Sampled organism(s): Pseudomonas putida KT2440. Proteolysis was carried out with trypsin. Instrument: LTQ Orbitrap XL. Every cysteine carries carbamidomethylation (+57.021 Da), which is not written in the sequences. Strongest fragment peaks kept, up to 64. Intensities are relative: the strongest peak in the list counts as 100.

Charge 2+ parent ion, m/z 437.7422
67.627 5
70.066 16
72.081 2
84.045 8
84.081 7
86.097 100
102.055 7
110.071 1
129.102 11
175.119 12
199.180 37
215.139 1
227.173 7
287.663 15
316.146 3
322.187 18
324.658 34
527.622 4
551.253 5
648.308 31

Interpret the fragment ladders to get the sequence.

Precursor at m/z 437.7422 and 2+, hence neutral mass 873.470 Da.

Stepping through the y ions from the C-terminus, beginning from water plus a proton (19.018):
y1 175.119: +156.101 = R
y2 322.187: +147.068 = F
y4 551.253: +229.066 = tentatively D + N, order unknown
y5 648.308: +97.055 = P
MH+ minus the last y ion: 226.17 = perhaps L/I + L/I

Together the steps give [226.17 Da]P[229.066 Da]FR, with each open stretch written as its mass.

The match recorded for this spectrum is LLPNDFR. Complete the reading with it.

LL weighs 226.168, for the gap of 226.17.
ND weighs 229.070, for the gap of 229.066.
Whole peptide: calculated 873.471 Da, measured 873.470.

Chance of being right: 95%
Fragment matches: 70.066 Imm-P, 86.097 Imm-L/I, 175.119 y1, 199.180 a2, 227.173 b2, 316.146 y5-NH3²⁺, 322.187 y2, 324.658 y5²⁺, 551.253 y4, 648.308 y5